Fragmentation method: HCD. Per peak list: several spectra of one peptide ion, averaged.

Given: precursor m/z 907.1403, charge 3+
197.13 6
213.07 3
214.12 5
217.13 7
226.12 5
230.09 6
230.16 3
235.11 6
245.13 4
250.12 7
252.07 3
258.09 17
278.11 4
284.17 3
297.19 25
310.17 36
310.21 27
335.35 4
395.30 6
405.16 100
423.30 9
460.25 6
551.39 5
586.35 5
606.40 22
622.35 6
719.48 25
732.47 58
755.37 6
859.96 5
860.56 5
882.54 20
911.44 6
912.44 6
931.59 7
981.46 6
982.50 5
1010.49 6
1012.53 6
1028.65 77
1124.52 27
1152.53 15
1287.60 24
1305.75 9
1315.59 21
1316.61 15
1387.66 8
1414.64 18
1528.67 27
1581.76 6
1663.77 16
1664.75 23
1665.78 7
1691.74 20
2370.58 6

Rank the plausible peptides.
#1 C(cam)PFPPRPENGYVNYPAKPVLLYK | 0.99

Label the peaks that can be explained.
310.17 = y(2) +YK, 732.47 = y(6), 860.56 = y(7) +K, 931.59 = y(8) +A, 1028.65 = y(9) +P, 1305.75 = y(11) +NY, 258.09 = b(2) +C(cam)P, 405.16 = b(3) +F, 755.37 = b(6) +PPR, 981.46 = b(8) +PE, 1152.53 = b(10) +NG, 1315.59 = b(11) +Y, 1414.64 = b(12) +V, 1528.67 = b(13) +N, 1691.74 = b(14) +Y, 230.09 = a(2), 1124.52 = a(10), 1287.60 = a(11), 1663.77 = a(14), 197.13 = internal PV, 214.12 = internal VN, 217.13 = internal PF-CO, 245.13 = internal PF, 250.12 = internal NY-CO, 278.11 = internal NY, 297.19 = internal PAK, 310.21 = internal PVL, 423.30 = internal PVLL, 460.25 = internal YPAK, 586.35 = internal PVLLY, 606.40 = internal PAKPVL, 1316.61 = b(11) M+1, 1664.75 = a(14) M+1, 1665.78 = a(14) M+2